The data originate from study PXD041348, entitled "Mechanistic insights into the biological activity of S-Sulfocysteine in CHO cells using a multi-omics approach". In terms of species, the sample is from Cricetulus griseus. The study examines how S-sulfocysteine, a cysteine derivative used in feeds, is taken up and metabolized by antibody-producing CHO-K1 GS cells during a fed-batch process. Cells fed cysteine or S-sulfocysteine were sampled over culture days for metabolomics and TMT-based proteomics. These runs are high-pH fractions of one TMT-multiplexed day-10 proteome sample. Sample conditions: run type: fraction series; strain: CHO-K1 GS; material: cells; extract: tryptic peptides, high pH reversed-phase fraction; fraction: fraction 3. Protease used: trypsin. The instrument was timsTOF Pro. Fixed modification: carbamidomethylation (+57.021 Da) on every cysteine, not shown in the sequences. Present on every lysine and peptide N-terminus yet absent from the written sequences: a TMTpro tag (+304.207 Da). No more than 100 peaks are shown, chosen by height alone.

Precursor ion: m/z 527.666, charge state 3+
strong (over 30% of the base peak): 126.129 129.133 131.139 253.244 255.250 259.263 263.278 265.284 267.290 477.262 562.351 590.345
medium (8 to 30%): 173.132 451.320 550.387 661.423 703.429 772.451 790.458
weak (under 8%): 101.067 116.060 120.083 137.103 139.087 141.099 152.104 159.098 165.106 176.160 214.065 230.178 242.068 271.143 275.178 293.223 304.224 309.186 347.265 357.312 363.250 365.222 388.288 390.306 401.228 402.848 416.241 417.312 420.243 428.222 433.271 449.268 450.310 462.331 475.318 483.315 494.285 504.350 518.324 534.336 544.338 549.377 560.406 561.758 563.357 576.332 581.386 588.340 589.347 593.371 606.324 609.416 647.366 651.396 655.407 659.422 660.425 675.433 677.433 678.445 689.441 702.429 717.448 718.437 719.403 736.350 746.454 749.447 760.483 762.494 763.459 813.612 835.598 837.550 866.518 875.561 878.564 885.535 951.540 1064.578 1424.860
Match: DGLISLQVK (confident, 99%)
PTMs: only the fixed ones
Elemental formula: C59[13C]14H127N13[15N]4O20
Theoretical neutral mass: 1579.9794 Da
Matched intensity: 41%
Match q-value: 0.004
Precursor neutral mass: 1579.976 Da
Peptide ends: one end was not made by the enzyme
Labelled peaks:
126.13	tag reporter
129.13	tag reporter
131.14	tag reporter
420.24	b1
449.27	a2
451.32	y1
477.26	b2
550.39	y2
562.35	a3
563.36	a3 M+1
581.39	y8²⁺
590.35	b3
661.42	y3-NH3
675.43	a4
678.45	y3
703.43	b4
772.45	b5-H2O
790.46	b5
878.56	y5
885.54	b6-H2O